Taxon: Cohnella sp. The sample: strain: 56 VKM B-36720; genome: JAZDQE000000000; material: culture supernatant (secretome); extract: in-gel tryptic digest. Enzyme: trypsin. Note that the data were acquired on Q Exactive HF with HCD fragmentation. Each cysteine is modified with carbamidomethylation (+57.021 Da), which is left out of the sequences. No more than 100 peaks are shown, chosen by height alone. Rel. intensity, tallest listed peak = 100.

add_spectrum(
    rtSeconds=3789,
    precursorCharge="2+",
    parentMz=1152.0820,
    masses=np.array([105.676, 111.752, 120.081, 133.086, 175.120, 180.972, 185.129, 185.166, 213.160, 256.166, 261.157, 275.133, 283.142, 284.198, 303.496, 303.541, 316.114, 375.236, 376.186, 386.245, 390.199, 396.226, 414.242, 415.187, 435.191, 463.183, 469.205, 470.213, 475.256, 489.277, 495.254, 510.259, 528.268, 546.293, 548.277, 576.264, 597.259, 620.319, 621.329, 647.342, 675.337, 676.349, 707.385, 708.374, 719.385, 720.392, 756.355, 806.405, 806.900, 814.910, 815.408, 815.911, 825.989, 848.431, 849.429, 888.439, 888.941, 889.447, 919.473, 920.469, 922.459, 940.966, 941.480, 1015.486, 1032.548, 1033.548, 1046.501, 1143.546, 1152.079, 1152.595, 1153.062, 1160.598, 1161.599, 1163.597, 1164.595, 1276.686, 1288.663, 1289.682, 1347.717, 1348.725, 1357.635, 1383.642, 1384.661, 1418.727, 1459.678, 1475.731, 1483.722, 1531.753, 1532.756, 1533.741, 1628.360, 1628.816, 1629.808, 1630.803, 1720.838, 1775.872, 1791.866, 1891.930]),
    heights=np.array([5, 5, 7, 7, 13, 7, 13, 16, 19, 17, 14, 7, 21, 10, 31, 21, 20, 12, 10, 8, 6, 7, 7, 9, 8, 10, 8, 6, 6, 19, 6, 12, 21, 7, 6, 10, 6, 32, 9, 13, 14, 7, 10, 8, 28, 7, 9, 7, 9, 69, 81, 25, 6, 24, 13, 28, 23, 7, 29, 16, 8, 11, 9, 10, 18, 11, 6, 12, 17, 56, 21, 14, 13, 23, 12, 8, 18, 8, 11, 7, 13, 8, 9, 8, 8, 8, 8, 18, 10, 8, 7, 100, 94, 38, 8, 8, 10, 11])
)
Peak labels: 175.120: y1 +R | 375.236: y3 +SL | 489.277: y4 +N | 620.319: y5 +M | 719.385: y6 +V | 848.431: y7 +E | 919.473: y8 +A | 1032.548: y9 +L | 1160.598: y10 +Q | 1288.663: y11 +Q | 1531.753: y14 +GGE | 1628.816: y15 +P | 814.910: y15^2 | 1775.872: y16 +F | 888.439: y16^2 | 213.160: b2 +LV | 284.198: b3 +A | 528.268: b5 +ED | 675.337: b6 +F | 1015.486: b10 | 1143.546: b11 +Q | 1384.661: b13 +QL | 806.405: y15-NH3^2 | 510.259: b5-H2O | 185.166: a2 | 647.342: a6 | 1152.079: parent^2 | 185.129: internal LA | 316.114: internal AED | 463.183: internal AEDF | 469.205: internal PGGEQ | 120.081: F immonium | 720.392: y6 13C | 806.900: y15-NH3^2 13C | 815.408: y15^2 13C | 815.911: y15^2 13C2 | 849.429: y7 13C | 888.941: y16^2 13C | 889.447: y16^2 13C2 | 920.469: y8 13C | 1033.548: y9 13C | 1161.599: y10 13C | 1532.756: y14 13C | 1629.808: y15 13C | 1630.803: y15 13C2
Top candidate: LVAEDFPGGEQQLAEVMNSLR (99%)
Mods: none | Theoretical neutral mass: 2302.1263 Da | Explained intensity: 64% | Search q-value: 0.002 | Source protein: Uncharacterized protein (KB449_17375, A0ABT6TLR5) | Residues: 55-75 | Termini: one end was not made by the enzyme